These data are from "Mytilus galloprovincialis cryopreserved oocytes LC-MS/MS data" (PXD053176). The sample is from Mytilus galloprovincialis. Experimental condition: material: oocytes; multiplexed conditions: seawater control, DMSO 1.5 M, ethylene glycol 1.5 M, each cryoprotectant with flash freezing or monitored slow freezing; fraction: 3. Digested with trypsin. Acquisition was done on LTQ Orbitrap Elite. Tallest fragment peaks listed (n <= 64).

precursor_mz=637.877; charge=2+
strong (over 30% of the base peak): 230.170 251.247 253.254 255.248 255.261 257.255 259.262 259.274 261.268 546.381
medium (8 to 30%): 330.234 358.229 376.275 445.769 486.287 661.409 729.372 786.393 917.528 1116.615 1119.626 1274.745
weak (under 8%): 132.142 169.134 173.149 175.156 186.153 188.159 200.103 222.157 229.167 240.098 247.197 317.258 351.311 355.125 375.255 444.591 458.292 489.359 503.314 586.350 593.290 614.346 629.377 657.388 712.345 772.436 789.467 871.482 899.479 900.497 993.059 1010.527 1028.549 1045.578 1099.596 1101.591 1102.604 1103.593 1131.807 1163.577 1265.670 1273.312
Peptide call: [+229.1629]-QQQDGLK[+229.1629]
Confidence: high
Modifications: a TMT 6/10/11-plex tag on the N-terminus and a TMT 6/10/11-plex tag on K7
Formula: C49[13C]8H97N13[15N]2O17
Theoretical neutral mass: 1273.7396 Da
Matched intensity: 31%
Backbone bonds with an ion: 6 of 6
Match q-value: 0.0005
Neutral mass: 1273.739 Da
What each peak is: 230.170 = tag ion | 330.234 = a1 | 358.229 = b1 | 376.275 = y1 | 458.292 = a2 | 486.287 = b2 | 489.359 = y2 | 546.381 = y3 | 586.350 = a3 | 614.346 = b3 | 661.409 = y4 | 712.345 = b4-NH3 | 729.372 = b4 | 772.436 = y5-NH3 | 786.393 = b5 | 789.467 = y5 | 871.482 = a6 | 899.479 = b6 | 900.497 = y6-NH3 | 917.528 = y6 | 1274.745 = prec